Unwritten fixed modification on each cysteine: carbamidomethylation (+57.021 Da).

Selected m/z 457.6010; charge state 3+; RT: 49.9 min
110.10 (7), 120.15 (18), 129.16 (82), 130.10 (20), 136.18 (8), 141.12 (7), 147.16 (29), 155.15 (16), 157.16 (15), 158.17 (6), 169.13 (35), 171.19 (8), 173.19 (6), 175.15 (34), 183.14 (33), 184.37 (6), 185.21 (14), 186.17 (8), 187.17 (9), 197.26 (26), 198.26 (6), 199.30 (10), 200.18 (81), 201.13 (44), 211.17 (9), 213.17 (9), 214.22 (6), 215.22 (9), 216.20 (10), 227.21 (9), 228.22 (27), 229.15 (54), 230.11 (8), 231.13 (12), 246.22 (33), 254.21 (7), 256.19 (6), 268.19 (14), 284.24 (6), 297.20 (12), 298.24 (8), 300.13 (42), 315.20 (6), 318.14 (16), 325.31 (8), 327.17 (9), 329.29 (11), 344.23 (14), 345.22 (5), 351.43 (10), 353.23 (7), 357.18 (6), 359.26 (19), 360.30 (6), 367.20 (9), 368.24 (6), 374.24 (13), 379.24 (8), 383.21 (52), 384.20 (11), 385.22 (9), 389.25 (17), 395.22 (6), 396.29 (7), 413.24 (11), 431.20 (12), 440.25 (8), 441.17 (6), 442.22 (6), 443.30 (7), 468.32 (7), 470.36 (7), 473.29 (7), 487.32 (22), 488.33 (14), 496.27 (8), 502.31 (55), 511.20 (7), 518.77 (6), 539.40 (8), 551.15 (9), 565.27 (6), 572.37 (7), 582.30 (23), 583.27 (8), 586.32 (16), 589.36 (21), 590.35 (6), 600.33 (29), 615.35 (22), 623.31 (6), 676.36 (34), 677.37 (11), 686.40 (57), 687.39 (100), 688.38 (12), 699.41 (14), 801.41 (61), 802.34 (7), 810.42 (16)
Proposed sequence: AKPVADLSTEIVK - 99%
Mods: none | Intensity explained: 32% | Bond coverage: 10 of 12 | Taxon: Salmonella phage | Neutral mass: 1369.781 Da | Order not fixed by the main ion series: A1-K2, A5-D6
What each peak is: 129.16 -> y1-H2O, 147.16 -> y1, 183.14 -> b2-NH3, 200.18 -> b2, 228.22 -> y2-H2O, 229.15 -> y2-NH3, 246.22 -> y2, 297.20 -> b3, 359.26 -> y3, 360.30 -> y3 M+1, 379.24 -> b4-NH3, 395.22 -> y7^2, 396.29 -> b4, 442.22 -> b9^2, 470.36 -> y4-H2O, 565.27 -> b6-NH3, 572.37 -> y5-NH3, 582.30 -> b6, 583.27 -> b6 M+1, 586.32 -> y11^2, 589.36 -> y5, 590.35 -> y5 M+1, 676.36 -> y6, 677.37 -> y6 M+1

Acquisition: This one is from Salmonella phage SPN3US. Experimental condition: material: cells; medium: M9CA medium with glucose. The digesting enzyme was trypsin. Which instrument? Orbitrap Fusion Lumos. Expect fragment mass errors of up to 0.5 m/z.